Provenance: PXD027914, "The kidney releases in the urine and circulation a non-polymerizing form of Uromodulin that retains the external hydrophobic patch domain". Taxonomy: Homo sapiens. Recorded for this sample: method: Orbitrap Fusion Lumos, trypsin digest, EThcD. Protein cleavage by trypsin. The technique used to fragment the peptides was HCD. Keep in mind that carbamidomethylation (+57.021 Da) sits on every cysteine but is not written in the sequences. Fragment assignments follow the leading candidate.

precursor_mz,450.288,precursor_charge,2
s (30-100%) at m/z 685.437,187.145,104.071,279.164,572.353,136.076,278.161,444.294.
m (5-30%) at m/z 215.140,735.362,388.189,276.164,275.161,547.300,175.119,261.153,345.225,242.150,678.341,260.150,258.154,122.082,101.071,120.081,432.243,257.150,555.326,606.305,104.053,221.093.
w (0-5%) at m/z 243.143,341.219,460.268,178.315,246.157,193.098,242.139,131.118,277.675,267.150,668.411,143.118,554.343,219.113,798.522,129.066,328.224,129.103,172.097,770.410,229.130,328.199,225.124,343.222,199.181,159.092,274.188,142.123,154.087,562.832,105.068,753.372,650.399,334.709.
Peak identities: y1 = 175.119 | y2 = 246.157 | y3 = 345.225 | y4 = 444.294 | y5 = 572.353 | y6 = 685.437 | y6 2+ = 343.222 | y7 = 798.522 | b2 = 215.140 | b3 = 328.224 | y2-NH3 = 229.130 | y3-NH3 = 328.199 | y5-NH3 = 555.326 | y6-NH3 = 668.411 | y6-NH3 2+ = 334.709 | a2 = 187.145 | int. LQ = 242.150 | int. LQV = 341.219 | immonium Q = 101.071
Potential peptides:
1. TILQVVAR [0.99]
Elemental formula: C40H74N12O11
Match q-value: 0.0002
Protein match: Protocadherin Fat 4 (FAT4, Q6V0I7)
Precursor neutral mass: 898.561 Da